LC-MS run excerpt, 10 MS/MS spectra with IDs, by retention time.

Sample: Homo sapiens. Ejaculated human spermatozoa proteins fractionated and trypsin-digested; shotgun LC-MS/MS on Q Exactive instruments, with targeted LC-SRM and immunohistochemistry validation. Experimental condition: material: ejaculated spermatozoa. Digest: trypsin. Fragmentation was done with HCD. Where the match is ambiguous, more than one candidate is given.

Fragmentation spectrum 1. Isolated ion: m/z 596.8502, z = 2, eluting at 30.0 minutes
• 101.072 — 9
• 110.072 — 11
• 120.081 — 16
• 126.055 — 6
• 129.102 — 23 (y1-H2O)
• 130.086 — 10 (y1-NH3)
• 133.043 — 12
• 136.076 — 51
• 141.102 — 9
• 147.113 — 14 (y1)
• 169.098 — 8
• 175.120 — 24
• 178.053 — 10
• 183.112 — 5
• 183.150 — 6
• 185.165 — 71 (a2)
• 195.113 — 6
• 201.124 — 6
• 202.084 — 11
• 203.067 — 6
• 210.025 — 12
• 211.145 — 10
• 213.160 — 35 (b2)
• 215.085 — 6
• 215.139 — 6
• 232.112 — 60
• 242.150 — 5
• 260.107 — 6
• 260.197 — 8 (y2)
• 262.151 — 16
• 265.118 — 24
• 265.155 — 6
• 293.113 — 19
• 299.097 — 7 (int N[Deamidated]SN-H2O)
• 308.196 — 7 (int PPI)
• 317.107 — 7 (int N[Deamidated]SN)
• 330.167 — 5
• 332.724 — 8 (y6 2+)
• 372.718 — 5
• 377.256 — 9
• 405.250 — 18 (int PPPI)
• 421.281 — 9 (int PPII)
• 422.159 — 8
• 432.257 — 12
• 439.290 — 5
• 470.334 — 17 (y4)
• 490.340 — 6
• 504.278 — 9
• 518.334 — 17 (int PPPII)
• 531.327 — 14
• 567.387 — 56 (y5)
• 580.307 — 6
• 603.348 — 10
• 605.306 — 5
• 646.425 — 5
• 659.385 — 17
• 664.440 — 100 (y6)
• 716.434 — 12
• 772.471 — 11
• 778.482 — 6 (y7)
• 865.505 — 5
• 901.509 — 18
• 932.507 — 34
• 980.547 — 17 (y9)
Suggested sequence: VLN[Deamidated]SNPPPIIK, 99%
Elemental formula: C55H93N13O16; Observed mass: 1191.686 Da
Likely co-fragmented peptide: YEELQVTVGR (2+), giving 175.12 y1; 293.11 b2; 422.16 b3; 432.26 y4; 531.33 y5; 659.39 y6; 772.47 y7; 901.51 y8

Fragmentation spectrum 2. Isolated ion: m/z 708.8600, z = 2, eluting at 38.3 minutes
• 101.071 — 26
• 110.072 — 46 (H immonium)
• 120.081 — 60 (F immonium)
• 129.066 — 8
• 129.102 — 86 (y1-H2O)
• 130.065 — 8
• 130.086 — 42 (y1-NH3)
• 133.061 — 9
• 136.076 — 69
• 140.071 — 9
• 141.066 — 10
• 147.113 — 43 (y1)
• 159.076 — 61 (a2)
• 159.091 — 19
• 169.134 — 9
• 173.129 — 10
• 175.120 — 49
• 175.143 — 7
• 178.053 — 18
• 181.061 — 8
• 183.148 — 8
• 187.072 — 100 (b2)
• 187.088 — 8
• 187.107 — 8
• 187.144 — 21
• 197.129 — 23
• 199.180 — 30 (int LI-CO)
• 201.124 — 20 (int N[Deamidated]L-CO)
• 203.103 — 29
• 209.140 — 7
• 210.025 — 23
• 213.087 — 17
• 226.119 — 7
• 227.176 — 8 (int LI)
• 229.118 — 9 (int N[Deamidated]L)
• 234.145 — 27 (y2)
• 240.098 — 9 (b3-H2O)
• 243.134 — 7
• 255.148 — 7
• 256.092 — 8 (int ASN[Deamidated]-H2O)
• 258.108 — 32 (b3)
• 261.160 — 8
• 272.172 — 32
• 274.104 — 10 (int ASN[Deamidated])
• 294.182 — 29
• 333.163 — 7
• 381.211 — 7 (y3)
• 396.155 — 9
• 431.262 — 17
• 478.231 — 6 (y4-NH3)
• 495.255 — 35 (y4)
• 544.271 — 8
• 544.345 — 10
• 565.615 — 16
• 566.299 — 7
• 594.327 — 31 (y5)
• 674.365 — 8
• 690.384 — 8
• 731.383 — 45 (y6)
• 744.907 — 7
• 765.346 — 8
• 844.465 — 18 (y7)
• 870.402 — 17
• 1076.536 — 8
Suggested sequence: DAASN[Deamidated]LIHVNFSK, 98%
Elemental formula: C62H97N17O21; Observed mass: 1415.705 Da

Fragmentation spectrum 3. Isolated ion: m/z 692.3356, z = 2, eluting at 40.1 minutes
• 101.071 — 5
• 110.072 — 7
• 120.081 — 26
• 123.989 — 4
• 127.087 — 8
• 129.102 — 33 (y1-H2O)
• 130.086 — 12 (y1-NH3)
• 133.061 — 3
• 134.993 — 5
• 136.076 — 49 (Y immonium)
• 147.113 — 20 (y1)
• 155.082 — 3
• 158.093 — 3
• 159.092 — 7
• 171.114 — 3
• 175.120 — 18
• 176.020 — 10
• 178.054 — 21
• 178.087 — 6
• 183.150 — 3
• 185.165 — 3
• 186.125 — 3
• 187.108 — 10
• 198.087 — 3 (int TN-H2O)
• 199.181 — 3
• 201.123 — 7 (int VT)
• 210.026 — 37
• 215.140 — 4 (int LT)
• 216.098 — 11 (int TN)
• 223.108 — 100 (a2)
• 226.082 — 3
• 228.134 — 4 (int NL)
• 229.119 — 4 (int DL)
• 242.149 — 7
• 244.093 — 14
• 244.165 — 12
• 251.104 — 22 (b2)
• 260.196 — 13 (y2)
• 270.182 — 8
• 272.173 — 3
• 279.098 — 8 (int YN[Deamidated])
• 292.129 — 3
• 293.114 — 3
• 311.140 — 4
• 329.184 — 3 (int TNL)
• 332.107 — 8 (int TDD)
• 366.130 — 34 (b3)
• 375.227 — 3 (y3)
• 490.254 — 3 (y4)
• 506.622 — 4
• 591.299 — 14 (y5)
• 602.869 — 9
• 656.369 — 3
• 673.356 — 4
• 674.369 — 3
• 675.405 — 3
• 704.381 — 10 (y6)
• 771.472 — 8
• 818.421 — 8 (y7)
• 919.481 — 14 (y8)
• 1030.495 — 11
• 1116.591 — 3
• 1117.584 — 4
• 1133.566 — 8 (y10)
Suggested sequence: SYN[Deamidated]VTNLTDDLK, 99%
Elemental formula: C59H94N14O24; Observed mass: 1382.657 Da

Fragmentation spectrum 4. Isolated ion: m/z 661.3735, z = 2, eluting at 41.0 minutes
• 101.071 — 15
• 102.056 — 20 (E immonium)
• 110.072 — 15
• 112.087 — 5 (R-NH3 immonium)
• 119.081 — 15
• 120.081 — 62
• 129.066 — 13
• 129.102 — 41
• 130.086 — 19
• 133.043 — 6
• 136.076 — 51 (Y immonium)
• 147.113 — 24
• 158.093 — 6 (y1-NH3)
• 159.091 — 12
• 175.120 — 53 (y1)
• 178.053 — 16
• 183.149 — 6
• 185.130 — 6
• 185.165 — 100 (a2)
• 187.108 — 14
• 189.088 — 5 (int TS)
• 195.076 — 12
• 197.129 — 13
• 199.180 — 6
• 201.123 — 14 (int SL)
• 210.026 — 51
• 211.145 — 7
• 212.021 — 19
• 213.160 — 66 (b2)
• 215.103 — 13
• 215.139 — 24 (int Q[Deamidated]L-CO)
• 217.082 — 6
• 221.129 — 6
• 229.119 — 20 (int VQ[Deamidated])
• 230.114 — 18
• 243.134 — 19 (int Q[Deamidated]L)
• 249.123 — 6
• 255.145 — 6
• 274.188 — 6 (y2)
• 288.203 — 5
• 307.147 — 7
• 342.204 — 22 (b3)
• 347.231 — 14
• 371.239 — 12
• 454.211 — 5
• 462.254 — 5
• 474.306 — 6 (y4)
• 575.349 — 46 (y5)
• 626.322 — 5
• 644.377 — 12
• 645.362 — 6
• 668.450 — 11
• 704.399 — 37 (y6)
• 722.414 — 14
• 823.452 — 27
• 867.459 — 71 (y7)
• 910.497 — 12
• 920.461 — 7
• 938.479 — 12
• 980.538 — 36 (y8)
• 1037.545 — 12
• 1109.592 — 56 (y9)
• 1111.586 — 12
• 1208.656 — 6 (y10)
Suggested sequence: LVQ[Deamidated]LYETSLVR, 99%
Elemental formula: C60H100N14O19; Observed mass: 1320.732 Da

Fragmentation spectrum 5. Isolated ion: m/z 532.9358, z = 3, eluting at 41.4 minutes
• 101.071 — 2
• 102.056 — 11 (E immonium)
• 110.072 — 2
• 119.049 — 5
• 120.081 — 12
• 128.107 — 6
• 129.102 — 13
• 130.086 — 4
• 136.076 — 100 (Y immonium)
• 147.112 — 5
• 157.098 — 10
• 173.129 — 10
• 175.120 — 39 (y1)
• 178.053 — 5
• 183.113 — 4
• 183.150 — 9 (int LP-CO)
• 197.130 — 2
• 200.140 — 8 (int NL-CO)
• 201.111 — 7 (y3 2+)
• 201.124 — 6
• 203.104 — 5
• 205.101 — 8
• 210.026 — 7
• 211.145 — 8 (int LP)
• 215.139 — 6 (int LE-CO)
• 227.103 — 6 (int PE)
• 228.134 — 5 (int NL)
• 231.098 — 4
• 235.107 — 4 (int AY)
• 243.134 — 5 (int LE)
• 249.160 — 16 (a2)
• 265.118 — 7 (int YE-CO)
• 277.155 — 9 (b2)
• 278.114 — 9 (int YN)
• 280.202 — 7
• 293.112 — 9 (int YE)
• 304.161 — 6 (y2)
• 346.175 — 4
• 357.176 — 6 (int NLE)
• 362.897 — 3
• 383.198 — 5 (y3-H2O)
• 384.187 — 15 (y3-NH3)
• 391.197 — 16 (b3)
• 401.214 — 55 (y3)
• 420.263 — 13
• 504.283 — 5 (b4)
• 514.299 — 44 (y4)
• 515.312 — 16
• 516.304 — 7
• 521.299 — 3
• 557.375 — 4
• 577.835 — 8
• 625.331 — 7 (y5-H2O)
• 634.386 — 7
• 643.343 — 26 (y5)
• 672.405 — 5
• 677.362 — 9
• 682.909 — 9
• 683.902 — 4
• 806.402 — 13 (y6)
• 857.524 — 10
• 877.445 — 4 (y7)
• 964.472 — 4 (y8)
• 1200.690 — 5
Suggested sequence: IYNLESAYELPER, 99%
Elemental formula: C72H109N17O24; Observed mass: 1595.786 Da

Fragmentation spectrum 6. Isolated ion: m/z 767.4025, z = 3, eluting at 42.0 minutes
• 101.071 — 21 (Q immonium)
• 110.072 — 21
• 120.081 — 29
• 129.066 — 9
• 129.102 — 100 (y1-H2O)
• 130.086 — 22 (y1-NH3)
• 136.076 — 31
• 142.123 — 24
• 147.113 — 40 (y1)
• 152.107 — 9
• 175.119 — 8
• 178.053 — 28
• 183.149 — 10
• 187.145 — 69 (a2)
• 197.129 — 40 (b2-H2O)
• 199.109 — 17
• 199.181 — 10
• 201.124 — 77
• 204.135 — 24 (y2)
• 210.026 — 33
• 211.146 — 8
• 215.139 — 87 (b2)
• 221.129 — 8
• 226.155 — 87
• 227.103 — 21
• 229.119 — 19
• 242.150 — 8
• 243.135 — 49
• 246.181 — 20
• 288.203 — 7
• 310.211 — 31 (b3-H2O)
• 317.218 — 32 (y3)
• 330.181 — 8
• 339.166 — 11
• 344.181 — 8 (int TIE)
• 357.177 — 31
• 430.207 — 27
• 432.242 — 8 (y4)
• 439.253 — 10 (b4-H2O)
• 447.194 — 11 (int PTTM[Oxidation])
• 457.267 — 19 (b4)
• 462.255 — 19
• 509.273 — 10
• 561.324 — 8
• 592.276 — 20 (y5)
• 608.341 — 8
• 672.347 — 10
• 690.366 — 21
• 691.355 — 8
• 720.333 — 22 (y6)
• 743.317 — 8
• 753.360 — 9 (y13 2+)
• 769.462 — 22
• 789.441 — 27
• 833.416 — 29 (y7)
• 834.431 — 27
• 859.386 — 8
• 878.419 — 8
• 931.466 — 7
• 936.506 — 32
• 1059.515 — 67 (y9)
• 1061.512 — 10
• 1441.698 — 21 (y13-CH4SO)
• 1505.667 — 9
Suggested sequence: LTIELPKPTTM[Oxidation]PEIQC[Carbamidomethyl]DLGK, 99%
Elemental formula: C100H170N24O33S2; Observed mass: 2299.186 Da

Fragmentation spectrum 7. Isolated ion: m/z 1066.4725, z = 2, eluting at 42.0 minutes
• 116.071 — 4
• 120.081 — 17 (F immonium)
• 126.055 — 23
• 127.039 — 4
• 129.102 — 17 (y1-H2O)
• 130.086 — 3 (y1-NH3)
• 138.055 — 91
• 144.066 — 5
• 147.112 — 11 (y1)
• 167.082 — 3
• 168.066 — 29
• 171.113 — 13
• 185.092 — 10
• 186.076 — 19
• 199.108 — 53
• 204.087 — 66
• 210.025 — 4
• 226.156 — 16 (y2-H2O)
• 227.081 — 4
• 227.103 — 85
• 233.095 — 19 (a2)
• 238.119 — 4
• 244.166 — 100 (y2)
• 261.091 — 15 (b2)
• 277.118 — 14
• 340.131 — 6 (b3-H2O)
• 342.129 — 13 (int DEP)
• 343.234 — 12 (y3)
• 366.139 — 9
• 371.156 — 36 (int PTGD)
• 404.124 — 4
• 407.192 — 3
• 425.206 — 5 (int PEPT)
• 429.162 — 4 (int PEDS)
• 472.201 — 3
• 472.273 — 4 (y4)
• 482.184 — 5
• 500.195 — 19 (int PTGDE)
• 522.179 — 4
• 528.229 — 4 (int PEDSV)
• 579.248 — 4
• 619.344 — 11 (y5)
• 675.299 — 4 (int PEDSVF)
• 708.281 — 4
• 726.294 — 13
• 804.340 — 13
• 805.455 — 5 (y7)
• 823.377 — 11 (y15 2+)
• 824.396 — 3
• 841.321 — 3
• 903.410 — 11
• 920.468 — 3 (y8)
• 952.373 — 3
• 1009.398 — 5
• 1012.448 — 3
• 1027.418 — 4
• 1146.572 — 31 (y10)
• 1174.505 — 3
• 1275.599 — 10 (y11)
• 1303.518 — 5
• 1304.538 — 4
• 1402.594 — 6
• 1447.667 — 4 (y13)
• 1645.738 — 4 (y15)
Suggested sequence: EMPEPTGDEPEDSVFEVPK, 99%
Elemental formula: C92H138N20O36S; Observed mass: 2130.930 Da

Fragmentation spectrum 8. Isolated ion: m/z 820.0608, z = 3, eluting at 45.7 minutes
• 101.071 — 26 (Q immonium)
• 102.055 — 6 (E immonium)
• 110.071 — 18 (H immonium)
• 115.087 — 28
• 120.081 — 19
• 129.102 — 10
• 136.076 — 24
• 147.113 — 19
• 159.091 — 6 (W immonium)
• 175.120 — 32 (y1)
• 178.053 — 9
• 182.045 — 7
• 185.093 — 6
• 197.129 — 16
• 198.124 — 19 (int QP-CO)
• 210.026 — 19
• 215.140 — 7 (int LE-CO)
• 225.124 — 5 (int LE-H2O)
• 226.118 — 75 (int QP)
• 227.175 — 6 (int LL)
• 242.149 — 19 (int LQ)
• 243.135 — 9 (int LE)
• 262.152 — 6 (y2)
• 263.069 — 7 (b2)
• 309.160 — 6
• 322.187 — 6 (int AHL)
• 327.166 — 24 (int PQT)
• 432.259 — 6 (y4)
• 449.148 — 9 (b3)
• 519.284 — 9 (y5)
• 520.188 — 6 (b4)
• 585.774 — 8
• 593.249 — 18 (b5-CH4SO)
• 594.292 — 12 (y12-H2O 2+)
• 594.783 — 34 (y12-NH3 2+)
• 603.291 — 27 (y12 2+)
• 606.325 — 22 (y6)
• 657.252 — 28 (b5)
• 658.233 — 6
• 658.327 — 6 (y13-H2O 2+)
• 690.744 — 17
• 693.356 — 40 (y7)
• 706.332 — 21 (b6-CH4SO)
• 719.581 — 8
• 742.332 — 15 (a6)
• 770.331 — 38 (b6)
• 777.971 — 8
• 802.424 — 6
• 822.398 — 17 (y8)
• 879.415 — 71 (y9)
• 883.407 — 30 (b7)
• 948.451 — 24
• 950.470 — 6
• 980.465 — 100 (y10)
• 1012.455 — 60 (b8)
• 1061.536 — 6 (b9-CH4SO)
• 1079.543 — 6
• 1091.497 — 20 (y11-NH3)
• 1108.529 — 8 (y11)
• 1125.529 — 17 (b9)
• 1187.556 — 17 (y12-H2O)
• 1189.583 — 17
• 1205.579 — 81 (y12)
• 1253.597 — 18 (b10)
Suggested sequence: DM[Oxidation]WAHLLELQPQTGESSSGISR, 99%
Elemental formula: C104H164N30O37S; Observed mass: 2457.161 Da

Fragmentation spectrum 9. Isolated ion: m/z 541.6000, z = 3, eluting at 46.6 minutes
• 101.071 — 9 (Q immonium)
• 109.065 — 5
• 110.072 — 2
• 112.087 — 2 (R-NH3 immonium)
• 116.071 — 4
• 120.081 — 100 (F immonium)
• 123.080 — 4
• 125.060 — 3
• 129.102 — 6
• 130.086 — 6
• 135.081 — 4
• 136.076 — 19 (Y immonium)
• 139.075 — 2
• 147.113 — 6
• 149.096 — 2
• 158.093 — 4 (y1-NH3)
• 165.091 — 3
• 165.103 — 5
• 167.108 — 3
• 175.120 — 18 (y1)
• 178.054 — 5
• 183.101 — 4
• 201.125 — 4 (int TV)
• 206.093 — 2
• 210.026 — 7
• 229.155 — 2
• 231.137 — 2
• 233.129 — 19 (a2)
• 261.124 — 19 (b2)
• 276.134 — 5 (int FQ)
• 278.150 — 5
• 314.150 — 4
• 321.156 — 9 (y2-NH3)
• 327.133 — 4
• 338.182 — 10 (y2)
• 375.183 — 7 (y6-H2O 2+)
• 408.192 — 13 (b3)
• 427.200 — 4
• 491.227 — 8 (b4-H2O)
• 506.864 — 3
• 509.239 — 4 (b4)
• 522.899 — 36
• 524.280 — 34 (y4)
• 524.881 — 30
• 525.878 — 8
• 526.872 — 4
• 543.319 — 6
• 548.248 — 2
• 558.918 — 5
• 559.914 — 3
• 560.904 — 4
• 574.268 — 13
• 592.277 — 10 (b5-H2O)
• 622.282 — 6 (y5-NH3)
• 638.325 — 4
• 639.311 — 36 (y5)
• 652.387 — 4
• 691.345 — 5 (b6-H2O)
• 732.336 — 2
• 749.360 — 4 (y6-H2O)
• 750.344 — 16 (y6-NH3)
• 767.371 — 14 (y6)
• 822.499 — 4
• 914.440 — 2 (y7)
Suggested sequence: PYFTTVFQN[Deamidated]SVYR, 98%
Elemental formula: C77H107N17O22; Observed mass: 1621.778 Da

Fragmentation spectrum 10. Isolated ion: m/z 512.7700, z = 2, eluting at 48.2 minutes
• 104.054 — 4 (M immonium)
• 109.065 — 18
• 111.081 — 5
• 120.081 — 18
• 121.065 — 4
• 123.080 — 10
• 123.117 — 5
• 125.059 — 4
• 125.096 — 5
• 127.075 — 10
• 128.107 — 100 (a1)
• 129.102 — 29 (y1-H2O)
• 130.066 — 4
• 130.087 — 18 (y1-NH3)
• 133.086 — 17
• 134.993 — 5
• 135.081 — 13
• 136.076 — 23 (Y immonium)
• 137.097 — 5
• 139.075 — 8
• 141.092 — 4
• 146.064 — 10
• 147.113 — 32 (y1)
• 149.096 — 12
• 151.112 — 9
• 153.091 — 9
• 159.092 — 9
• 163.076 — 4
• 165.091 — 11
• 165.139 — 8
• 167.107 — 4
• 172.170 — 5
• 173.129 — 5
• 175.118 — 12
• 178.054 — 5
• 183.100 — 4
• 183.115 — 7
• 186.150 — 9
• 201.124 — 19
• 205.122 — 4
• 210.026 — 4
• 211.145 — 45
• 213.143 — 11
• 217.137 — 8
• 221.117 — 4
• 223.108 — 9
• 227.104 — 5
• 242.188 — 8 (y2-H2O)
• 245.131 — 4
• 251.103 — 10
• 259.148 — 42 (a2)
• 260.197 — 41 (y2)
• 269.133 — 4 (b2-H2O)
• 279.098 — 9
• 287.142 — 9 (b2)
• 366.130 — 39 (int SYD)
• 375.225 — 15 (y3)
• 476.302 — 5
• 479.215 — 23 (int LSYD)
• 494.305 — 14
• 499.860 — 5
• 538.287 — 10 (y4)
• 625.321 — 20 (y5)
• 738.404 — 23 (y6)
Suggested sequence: [Acetyl]-LMLSYDLK, 90%
Elemental formula: C47H77N9O14S; Observed mass: 1023.525 Da